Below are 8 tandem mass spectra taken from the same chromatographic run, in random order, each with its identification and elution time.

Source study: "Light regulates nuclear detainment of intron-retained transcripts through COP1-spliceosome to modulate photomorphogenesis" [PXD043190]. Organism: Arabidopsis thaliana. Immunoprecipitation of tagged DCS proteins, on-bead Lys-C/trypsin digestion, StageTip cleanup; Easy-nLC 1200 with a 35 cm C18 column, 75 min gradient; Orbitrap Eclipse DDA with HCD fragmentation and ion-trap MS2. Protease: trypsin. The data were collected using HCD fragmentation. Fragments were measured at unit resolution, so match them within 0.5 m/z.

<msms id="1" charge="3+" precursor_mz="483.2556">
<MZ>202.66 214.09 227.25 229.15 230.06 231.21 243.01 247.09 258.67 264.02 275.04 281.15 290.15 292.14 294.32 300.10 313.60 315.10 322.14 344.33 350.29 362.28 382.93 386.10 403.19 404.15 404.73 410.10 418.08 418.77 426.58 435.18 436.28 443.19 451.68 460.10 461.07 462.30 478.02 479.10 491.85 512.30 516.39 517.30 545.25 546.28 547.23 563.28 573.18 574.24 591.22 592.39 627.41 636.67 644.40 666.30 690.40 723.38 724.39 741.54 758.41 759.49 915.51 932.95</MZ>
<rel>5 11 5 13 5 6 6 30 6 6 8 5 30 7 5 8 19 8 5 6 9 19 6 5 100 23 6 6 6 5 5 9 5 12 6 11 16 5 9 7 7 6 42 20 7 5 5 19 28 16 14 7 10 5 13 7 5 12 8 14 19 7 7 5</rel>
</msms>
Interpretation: QYEGLVNQIIDR (99%)
Identified fragments: 258.67 = y4++, 290.15 = y2, 292.14 = b2, 403.19 = y3, 460.10 = b4-H2O, 461.07 = b4-NH3, 516.39 = y4, 563.28 = a5, 573.18 = b5-H2O, 591.22 = b5, 592.39 = b5 isotope, 627.41 = y5-NH3, 644.40 = y5, 690.40 = b6, 758.41 = y6, 759.49 = y6 isotope
tR = 61.2 min

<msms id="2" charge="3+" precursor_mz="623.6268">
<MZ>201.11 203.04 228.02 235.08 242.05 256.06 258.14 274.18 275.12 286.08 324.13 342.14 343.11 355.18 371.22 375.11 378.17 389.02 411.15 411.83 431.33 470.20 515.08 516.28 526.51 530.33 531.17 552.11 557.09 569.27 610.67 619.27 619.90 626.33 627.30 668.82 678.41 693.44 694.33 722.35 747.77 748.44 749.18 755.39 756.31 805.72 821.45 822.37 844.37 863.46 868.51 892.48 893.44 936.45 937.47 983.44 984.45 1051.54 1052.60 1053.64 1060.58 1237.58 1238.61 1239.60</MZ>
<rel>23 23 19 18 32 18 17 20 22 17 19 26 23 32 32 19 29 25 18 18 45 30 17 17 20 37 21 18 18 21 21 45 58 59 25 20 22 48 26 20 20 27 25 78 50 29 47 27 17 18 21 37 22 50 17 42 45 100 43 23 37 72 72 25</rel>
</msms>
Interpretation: GSDDGTVWDDGAYVGVKK (99%)
Identified fragments: 242.05 = b3-H2O, 258.14 = y2-NH3, 275.12 = y2, 375.11 = b4, 431.33 = y4, 515.08 = b6-H2O, 526.51 = y10++, 530.33 = y5, 619.27 = y11++, 668.82 = y12++, 693.44 = y6, 694.33 = y6 isotope, 747.77 = y14++, 805.72 = y15++, 821.45 = y8, 822.37 = y8 isotope, 936.45 = y9, 937.47 = y9 isotope, 1051.54 = y10, 1052.60 = y10 isotope, 1237.58 = y11
tR = 46.6 min

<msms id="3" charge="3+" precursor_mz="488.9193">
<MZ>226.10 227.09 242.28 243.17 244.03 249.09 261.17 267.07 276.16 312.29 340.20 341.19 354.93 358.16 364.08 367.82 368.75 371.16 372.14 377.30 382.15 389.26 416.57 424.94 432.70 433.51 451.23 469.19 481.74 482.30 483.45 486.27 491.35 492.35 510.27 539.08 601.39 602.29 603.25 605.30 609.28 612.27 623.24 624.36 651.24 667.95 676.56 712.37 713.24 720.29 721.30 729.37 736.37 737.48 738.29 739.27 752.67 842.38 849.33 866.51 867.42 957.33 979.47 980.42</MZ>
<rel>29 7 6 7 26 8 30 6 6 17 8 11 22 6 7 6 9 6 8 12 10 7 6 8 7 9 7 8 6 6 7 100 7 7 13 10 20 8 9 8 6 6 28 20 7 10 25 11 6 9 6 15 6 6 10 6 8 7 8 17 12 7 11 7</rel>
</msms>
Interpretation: IKEHDLQDPQNK (99%)
Identified fragments: 242.28 = b2, 243.17 = y2-H2O, 261.17 = y2, 312.29 = b5++, 368.75 = b6++, 389.26 = y3, 432.70 = b7++, 469.19 = y4-NH3, 486.27 = y4, 491.35 = b4-NH3, 539.08 = b9++ or y9-H2O++, 601.39 = y5, 602.29 = y5 isotope, 603.25 = y10-H2O++ or b10++, 605.30 = b5-H2O, 612.27 = y10++, 623.24 = b5, 676.56 = y11++, 712.37 = y6-NH3, 713.24 = y6-NH3 isotope, 729.37 = y6, 736.37 = b6, 842.38 = y7, 979.47 = b8, 980.42 = b8 isotope
tR = 21.5 min

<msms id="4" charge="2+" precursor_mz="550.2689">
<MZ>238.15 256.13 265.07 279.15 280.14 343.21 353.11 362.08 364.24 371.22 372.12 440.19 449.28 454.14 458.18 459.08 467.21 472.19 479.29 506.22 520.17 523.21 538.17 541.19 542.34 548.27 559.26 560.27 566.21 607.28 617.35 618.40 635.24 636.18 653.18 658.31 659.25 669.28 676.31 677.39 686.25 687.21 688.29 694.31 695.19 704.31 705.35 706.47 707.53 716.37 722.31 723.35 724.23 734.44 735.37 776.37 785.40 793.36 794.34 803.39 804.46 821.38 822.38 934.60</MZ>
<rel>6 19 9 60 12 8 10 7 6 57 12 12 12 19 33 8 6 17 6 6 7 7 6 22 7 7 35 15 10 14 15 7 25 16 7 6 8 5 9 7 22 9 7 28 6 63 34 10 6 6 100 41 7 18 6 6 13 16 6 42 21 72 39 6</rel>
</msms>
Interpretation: SPASDTYVIF (99%)
Identified fragments: 238.15 = b3-H2O, 256.13 = b3, 279.15 = y2, 343.21 = b4, 440.19 = b5-H2O, 458.18 = b5, 459.08 = b5 isotope, 523.21 = y4-H2O, 559.26 = b6, 560.27 = b6 isotope, 694.31 = a7, 704.31 = b7-H2O, 705.35 = b7-H2O isotope, 722.31 = b7, 723.35 = b7 isotope, 793.36 = a8, 803.39 = b8-H2O, 804.46 = b8-H2O isotope, 821.38 = b8, 822.38 = b8 isotope, 934.60 = b9
tR = 68.9 min

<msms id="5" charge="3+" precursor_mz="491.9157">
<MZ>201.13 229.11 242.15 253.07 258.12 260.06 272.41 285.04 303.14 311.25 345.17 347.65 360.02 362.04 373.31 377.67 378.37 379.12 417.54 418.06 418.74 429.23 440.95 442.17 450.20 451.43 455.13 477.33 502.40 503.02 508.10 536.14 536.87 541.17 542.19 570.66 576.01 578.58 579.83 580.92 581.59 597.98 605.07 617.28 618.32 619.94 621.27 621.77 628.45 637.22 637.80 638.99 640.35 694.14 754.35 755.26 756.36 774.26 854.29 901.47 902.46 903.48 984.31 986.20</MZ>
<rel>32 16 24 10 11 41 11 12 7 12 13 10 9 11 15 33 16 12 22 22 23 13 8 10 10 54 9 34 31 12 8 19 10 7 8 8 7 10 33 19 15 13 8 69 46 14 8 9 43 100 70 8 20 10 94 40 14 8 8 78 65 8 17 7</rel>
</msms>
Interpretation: SLDSGLFHDIVDR (99%)
Identified fragments: 201.13 = b2, 377.67 = y6++, 429.23 = b8++, 442.17 = b5-H2O, 451.43 = y7++, 502.40 = y4, 508.10 = y8++, 536.14 = y9++, 579.83 = y10++, 617.28 = y5, 637.22 = y11++, 694.14 = y12++, 754.35 = y6, 755.26 = y6 isotope, 901.47 = y7
tR = 62.3 min

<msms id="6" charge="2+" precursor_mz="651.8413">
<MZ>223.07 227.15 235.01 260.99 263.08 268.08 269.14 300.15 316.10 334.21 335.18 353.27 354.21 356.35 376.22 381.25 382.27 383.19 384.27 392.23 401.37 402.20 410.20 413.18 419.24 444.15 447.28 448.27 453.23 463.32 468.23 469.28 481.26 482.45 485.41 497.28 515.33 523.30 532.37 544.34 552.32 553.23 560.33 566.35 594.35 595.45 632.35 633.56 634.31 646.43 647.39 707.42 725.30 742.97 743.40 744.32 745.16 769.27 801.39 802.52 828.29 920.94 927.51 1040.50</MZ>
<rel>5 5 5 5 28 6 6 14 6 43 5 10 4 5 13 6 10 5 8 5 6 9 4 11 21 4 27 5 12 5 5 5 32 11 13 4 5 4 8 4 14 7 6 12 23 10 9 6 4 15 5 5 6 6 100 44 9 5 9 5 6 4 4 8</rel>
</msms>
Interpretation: FDAILPPGTGAIM (98%)
Identified fragments: 263.08 = b2 or y2, 334.21 = y3 or b3, 419.24 = a4, 447.28 = b4, 448.27 = b4 isotope, 532.37 = a5, 560.33 = b5, 646.43 = y7, 647.39 = y7 isotope, 725.30 = y8-H2O, 743.40 = y8, 744.32 = y8 isotope
tR = 77.6 min

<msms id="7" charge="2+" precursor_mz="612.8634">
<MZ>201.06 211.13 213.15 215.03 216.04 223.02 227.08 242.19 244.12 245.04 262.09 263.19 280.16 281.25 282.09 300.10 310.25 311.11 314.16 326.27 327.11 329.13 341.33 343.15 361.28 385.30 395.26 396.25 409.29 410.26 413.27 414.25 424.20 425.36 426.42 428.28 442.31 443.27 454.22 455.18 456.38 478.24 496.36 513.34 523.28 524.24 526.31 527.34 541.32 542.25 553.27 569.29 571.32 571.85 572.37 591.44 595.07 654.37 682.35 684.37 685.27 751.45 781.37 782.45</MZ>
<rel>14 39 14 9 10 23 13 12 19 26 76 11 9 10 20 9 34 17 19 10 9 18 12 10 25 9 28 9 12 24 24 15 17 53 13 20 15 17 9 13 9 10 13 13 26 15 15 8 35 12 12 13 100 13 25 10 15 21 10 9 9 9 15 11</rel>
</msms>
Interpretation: VLQSLIPIVDQ (99%)
Identified fragments: 213.15 = b2, 244.12 = y2-H2O, 245.04 = y2-NH3, 262.09 = y2, 341.33 = b3, 343.15 = y3-H2O, 361.28 = y3, 410.26 = b4-H2O, 428.28 = b4, 523.28 = b5-H2O, 541.32 = b5, 542.25 = b5 isotope, 553.27 = y5-H2O, 571.32 = y5, 654.37 = b6, 684.37 = y6, 751.45 = b7
tR = 75.8 min

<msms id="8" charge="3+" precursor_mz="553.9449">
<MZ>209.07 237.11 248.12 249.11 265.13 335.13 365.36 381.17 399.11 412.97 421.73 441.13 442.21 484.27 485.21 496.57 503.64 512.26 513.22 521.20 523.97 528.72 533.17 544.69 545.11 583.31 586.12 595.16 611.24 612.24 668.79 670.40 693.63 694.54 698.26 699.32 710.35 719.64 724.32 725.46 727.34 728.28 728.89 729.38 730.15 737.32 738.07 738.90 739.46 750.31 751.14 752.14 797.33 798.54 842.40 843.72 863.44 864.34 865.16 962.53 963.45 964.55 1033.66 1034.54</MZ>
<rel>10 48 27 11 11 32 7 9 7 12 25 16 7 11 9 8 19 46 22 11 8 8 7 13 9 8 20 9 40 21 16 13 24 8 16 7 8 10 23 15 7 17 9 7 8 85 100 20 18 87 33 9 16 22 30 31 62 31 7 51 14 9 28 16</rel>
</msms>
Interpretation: SVSSEHAVIGGDSVSTK (99%)
Identified fragments: 248.12 = y2, 335.13 = y3, 399.11 = b8++, 484.27 = b10++, 521.20 = y5, 586.12 = y12++, 698.26 = b7, 699.32 = b7 isotope, 737.32 = y15++, 750.31 = y8, 751.14 = y8 isotope, 797.33 = b8, 863.44 = y9, 864.34 = y9 isotope, 962.53 = y10, 963.45 = y10 isotope, 1033.66 = y11, 1034.54 = y11 isotope
tR = 30.6 min